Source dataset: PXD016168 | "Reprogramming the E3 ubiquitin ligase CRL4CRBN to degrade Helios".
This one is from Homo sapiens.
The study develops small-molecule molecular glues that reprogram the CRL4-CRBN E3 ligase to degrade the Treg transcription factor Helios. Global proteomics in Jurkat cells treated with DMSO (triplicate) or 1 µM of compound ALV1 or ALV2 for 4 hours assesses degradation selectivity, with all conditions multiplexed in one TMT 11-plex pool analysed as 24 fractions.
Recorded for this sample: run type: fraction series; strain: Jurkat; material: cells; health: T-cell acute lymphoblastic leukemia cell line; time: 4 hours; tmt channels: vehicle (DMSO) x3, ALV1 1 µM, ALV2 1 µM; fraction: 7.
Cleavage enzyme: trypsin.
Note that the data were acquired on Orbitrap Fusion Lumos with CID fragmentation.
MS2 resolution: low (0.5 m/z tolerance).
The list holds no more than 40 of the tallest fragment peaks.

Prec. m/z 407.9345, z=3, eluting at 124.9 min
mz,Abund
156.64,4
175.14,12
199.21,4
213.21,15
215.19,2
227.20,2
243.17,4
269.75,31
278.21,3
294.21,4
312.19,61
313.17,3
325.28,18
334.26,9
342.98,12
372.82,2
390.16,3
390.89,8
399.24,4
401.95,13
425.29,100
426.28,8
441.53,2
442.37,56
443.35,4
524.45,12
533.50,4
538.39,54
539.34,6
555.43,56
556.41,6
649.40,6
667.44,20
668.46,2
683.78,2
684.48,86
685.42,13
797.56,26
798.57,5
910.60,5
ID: [+229.1629]-LVLEIIHR
Match confidence: near certain, 99%
Chemical formula: C54[13C]4H101N14[15N]O13 | Calculated mass: 1220.7808 Da | Protein match: Transformation/transcription domain-associated protein (TRRAP, Q9Y4A5) | Location: 92-99 | Taxon: Homo sapiens
Marked peaks:
mz,ion
175.14,y1 +R
312.19,y2 +H
156.64,y2(2+)
425.29,y3 +I
213.21,y3(2+)
538.39,y4 +I
269.75,y4(2+)
667.44,y5 +E
334.26,y5(2+)
390.89,y6(2+) +L
442.37,b2 +[+229.1629]-LV
555.43,b3 +L
278.21,b3(2+)
684.48,b4 +E
342.98,b4(2+)
797.56,b5 +I
399.24,b5(2+)
910.60,b6 +I
524.45,b7(2+) +H
649.40,y5-H2O
325.28,y5-H2O(2+)
401.95,p-H2O(3+)
426.28,y3 M+1
443.35,b2 M+1
539.34,y4 M+1
556.41,b3 M+1
668.46,y5 M+1
685.42,b4 M+1
798.57,b5 M+1